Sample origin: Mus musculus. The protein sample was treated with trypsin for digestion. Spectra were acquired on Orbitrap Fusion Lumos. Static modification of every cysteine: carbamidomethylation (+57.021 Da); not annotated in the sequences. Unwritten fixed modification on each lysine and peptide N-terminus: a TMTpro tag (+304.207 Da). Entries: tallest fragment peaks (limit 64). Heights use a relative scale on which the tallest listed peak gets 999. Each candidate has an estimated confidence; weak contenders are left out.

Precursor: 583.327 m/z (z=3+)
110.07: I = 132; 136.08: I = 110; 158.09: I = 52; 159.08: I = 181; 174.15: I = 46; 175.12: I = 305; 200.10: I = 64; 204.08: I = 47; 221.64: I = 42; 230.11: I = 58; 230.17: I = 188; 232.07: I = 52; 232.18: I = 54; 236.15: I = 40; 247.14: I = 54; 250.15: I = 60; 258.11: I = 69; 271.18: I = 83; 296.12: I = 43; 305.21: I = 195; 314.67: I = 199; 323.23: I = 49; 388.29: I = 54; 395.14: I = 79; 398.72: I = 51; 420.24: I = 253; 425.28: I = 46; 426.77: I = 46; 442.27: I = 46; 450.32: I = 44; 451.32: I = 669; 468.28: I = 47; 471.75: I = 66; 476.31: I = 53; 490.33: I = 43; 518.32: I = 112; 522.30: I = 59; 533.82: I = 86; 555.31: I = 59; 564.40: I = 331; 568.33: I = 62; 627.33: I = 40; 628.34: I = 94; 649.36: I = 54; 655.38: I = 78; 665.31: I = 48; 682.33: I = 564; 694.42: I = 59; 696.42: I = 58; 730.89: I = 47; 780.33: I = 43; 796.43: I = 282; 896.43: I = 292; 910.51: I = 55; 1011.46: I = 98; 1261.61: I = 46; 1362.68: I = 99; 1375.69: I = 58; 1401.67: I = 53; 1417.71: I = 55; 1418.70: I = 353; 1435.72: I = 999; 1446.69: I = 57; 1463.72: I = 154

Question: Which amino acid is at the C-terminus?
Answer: The residue is arginine (R).

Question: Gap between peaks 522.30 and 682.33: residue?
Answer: Subtraction gives 160.03, which matches the residue mass of cysteine (C) with carbamidomethylation (160.03).

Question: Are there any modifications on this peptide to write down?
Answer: Negative.

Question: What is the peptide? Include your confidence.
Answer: KDVDCAYLR (99%)

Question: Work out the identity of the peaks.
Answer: 136.08 [imm(Y)], 158.09 [y_1-NH3], 175.12 [y_1], 271.18 [y_2-NH3], 305.21 [cleaved tag], 395.14 [int CAY], 426.77 [b_2^2], 476.31 [b_3^2], 522.30 [y_4], 533.82 [b_4^2], 649.36 [b_6^2], 665.31 [y_5-NH3], 682.33 [y_5], 730.89 [b_7^2], 780.33 [y_6-NH3], 896.43 [y_7], 1011.46 [y_8]

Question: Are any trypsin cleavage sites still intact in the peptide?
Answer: Missed cleavages: 1; C-terminal to K1.

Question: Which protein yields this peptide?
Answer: Keratin, type II cuticular Hb1 (Krt81, Q9ERE2), residues 213 to 221; it is shared, with other genes numbering 4.